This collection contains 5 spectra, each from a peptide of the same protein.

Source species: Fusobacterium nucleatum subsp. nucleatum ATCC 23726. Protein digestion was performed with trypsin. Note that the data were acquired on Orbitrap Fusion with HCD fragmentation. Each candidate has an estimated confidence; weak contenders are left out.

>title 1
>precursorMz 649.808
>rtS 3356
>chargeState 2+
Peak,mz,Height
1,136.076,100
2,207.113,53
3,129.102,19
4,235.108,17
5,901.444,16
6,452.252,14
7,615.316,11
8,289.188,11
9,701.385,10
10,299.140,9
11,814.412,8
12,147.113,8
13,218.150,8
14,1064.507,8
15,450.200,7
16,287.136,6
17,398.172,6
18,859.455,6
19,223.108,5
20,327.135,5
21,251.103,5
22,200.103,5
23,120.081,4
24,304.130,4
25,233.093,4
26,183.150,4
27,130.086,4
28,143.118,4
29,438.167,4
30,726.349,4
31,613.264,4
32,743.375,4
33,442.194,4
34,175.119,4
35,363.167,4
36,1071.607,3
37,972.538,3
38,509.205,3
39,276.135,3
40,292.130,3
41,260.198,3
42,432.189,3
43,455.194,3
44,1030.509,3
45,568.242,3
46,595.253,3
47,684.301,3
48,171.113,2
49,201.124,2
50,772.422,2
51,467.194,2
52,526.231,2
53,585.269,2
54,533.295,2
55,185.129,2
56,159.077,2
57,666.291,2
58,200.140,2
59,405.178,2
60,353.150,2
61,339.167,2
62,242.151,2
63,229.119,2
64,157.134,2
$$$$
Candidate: AYYSAQYYAAK
Estimated confidence: confident, 99%
Labelled peaks: [(129.102, "y1-H2O"), (130.086, "y1-NH3"), (136.076, "imm(Y)"), (147.113, "y1"), (159.077, "internal-SA"), (200.103, "internal-AQ"), (200.140, "y2-H2O"), (201.124, "y2-NH3"), (207.113, "a2"), (218.150, "y2"), (223.108, "internal-YS-CO"), (233.093, "internal-YS-H2O"), (235.108, "b2"), (251.103, "internal-YS"), (287.136, "internal-SAQ"), (289.188, "y3"), (292.130, "internal-QY"), (299.140, "internal-YY-CO"), (327.135, "internal-YY"), (363.167, "internal-AQY"), (398.172, "b3"), (450.200, "internal-YSAQ"), (452.252, "y4"), (455.194, "internal-QYY"), (467.194, "b4-H2O"), (526.231, "internal-AQYY"), (615.316, "y5"), (666.291, "b6-H2O"), (684.301, "b6"), (726.349, "y6-NH3"), (743.375, "y6"), (814.412, "y7"), (901.444, "y8"), (1064.507, "y9")]

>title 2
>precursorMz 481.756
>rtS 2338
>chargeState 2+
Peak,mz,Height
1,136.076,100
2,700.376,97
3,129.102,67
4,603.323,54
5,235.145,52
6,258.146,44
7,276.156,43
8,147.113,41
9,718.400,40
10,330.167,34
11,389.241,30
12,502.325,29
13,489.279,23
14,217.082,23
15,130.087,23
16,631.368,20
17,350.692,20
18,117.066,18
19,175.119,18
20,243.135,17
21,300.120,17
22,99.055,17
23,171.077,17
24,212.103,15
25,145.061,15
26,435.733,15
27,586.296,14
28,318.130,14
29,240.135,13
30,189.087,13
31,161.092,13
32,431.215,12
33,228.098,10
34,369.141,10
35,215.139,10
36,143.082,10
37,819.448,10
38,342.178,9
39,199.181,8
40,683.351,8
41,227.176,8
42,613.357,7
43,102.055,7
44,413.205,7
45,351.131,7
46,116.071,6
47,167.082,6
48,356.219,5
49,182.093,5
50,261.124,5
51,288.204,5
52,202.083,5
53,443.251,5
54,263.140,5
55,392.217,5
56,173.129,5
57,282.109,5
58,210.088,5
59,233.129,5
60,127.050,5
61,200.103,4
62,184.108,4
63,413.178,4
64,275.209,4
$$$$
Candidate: VYPNSNLR
Estimated confidence: confident, 99%
Labelled peaks: [(136.076, "imm(Y)"), (175.119, "y1"), (235.145, "a2"), (263.140, "b2"), (288.204, "y2"), (342.178, "b3-H2O"), (350.692, "y6++"), (413.178, "internal-PNSN"), (489.279, "y4"), (586.296, "y5-NH3"), (603.323, "y5"), (683.351, "y6-NH3"), (700.376, "y6")]

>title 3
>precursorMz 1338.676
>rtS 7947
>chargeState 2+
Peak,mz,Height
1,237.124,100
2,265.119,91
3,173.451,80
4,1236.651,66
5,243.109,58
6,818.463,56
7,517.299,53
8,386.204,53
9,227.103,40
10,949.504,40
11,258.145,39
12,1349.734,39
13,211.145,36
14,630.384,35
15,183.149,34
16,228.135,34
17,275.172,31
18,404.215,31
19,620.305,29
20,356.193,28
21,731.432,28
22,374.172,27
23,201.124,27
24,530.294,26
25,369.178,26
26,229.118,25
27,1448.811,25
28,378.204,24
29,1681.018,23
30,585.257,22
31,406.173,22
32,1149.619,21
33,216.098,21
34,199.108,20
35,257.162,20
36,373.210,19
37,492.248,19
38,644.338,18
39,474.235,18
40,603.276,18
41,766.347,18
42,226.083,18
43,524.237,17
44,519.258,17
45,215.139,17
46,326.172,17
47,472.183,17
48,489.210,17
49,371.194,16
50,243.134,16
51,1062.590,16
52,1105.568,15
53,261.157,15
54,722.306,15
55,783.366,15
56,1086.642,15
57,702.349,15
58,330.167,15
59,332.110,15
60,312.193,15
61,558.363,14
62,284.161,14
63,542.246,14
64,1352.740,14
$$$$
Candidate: TYLNQYTNTEVISSLMSTLLEQK
Estimated confidence: confident, 99%
Labelled peaks: [(201.124, "internal-IS"), (215.139, "internal-TL"), (216.098, "internal-TN"), (228.135, "internal-LN"), (229.118, "internal-EV"), (237.124, "a2"), (243.109, "internal-NQ"), (243.134, "internal-LE"), (257.162, "y2-H2O"), (258.145, "y2-NH3"), (265.119, "b2"), (275.172, "y2"), (330.167, "internal-TEV"), (356.193, "internal-LNQ"), (371.194, "internal-LEQ"), (378.204, "b3"), (386.204, "y3-H2O"), (404.215, "y3"), (406.173, "internal-NQY"), (474.235, "b4-H2O"), (492.248, "b4"), (517.299, "y4"), (519.258, "internal-YLNQ"), (603.276, "b5-NH3"), (620.305, "b5"), (630.384, "y5"), (731.432, "y6"), (766.347, "b6-NH3"), (783.366, "b6"), (818.463, "y7"), (949.504, "y8"), (1062.590, "y9"), (1149.619, "y10"), (1236.651, "y11"), (1349.734, "y12"), (1448.811, "y13")]

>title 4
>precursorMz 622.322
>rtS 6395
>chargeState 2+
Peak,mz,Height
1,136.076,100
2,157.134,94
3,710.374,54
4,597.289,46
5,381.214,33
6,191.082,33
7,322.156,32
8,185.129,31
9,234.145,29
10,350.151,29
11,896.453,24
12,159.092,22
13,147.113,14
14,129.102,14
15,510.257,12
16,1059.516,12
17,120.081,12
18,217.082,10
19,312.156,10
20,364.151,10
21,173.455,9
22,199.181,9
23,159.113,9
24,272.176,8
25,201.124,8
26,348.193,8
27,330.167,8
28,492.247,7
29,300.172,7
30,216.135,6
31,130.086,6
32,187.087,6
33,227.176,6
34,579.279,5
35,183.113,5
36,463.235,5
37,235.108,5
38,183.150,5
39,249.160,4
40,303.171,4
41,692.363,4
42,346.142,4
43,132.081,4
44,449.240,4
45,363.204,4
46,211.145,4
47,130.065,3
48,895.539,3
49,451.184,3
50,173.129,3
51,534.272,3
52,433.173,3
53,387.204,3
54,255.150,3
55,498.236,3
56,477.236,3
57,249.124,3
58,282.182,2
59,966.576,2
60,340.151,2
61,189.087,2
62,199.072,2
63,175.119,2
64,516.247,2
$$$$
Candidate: AIYWLSEFSK
Estimated confidence: confident, 99%
Labelled peaks: [(120.081, "imm(F)"), (129.102, "y1-H2O"), (130.086, "y1-NH3"), (136.076, "imm(Y)"), (147.113, "y1"), (157.134, "a2"), (159.092, "imm(W)"), (173.129, "internal-LS-CO"), (183.113, "internal-LS-H2O"), (185.129, "b2"), (189.087, "internal-SE-CO"), (199.072, "internal-SE-H2O"), (201.124, "internal-LS"), (216.135, "y2-H2O"), (217.082, "internal-SE"), (234.145, "y2"), (235.108, "internal-FS"), (272.176, "internal-WL-CO"), (300.172, "internal-WL"), (312.156, "internal-LSE-H2O"), (322.156, "internal-YW-CO"), (330.167, "internal-LSE"), (346.142, "internal-SEF-H2O"), (348.193, "b3"), (350.151, "internal-YW"), (363.204, "y3-H2O"), (364.151, "internal-SEF"), (381.214, "y3"), (387.204, "internal-WLS"), (451.184, "internal-SEFS"), (463.235, "internal-IYW"), (477.236, "internal-LSEF"), (492.247, "y4-H2O"), (510.257, "y4"), (516.247, "internal-WLSE"), (534.272, "b4"), (579.279, "y5-H2O"), (597.289, "y5"), (692.363, "y6-H2O"), (710.374, "y6"), (896.453, "y7"), (1059.516, "y8")]

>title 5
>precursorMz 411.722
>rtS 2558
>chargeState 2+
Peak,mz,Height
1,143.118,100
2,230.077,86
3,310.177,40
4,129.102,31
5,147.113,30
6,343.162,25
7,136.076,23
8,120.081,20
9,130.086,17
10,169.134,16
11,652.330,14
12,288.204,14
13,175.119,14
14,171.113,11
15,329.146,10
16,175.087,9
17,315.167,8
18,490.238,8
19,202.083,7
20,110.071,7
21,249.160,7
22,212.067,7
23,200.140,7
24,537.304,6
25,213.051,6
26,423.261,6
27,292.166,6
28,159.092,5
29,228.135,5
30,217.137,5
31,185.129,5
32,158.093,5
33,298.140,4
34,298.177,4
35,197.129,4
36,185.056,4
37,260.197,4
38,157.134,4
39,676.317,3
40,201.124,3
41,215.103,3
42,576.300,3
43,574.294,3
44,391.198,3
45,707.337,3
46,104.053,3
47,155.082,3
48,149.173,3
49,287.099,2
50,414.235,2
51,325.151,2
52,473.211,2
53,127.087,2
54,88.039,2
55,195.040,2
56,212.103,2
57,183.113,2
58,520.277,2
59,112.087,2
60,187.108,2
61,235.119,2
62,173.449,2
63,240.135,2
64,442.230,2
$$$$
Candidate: AVDNLYK
Estimated confidence: confident, 99%
Labelled peaks: [(88.039, "imm(D)"), (129.102, "y1-H2O"), (130.086, "y1-NH3"), (136.076, "imm(Y)"), (143.118, "a2"), (147.113, "y1"), (171.113, "b2"), (292.166, "y2-H2O"), (310.177, "y2"), (329.146, "internal-VDN"), (343.162, "internal-DNL"), (391.198, "internal-NLY"), (423.261, "y3"), (442.230, "internal-VDNL"), (520.277, "y4-NH3"), (537.304, "y4"), (652.330, "y5")]

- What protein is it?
  Tetratricopeptide repeat protein (HMPREF0397_1026, D5RCU1).

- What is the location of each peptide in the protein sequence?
  AVDNLYK (26-32), AIYWLSEFSK (181-190), TYLNQYTNTEVISSLMSTLLEQK (466-488), VYPNSNLR (680-687), AYYSAQYYAAK (758-768).

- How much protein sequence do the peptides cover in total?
  6% of the protein: 59 of 936 residues.